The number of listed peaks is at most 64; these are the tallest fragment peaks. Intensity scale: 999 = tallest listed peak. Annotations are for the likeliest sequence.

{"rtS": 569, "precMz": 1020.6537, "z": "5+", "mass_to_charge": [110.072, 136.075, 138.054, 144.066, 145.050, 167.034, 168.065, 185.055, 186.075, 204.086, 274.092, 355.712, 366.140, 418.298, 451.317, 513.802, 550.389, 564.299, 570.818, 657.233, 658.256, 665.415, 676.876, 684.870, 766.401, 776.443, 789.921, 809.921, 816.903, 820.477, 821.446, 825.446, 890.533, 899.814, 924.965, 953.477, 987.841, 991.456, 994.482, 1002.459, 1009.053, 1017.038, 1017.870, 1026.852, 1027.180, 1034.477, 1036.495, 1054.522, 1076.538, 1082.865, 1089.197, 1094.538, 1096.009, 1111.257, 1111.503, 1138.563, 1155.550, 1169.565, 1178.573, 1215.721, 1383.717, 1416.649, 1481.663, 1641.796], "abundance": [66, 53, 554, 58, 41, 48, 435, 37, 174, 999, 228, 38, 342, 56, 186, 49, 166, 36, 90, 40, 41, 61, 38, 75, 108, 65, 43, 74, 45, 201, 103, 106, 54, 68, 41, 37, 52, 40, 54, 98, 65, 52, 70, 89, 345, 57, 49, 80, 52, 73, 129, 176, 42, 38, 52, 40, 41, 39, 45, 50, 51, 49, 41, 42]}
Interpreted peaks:
ion	m/z
y1	451.317
y2	550.389
y3	665.415
y4	825.446
b3	564.299
b5	776.443
b7++	513.802
b8++	570.818
b10++	684.870
b11++	766.401
b12++	809.921
b16-H2O++	994.482
HexNAc fragment	138.054
HexNAc fragment	144.066
HexNAc-2H2O	168.065
HexNAc-H2O	186.075
HexNAc	204.086
HexHexNAc	366.140
Y0+++	1026.852
Y1+++	1094.538
Imm-H	110.072
Imm-Y	136.075
Plausible peptides:
1) [TMTpro]-DGSIVIHNLDYSDNGTFTC[Carbamidomethyl]DVK[TMTpro] plus an N-glycan near 2020 Da; its composition is open, taking the precursor as the M+1 isotope peak (prob. 90%)
Precursor neutral mass: 5098.232 Da

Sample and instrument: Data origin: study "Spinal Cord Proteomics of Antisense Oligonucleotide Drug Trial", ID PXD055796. The sample material stems from Homo sapiens. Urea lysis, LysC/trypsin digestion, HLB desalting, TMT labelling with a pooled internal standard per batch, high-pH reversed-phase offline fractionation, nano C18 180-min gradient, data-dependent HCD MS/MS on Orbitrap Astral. Sample conditions: run type: fraction series; material: spinal cord tissue; extract: high-pH reversed-phase peptide fraction; fraction: 60. Enzymatic digestion was performed using trypsin. Peptides were fragmented with HCD and the spectra were recorded on Orbitrap Astral.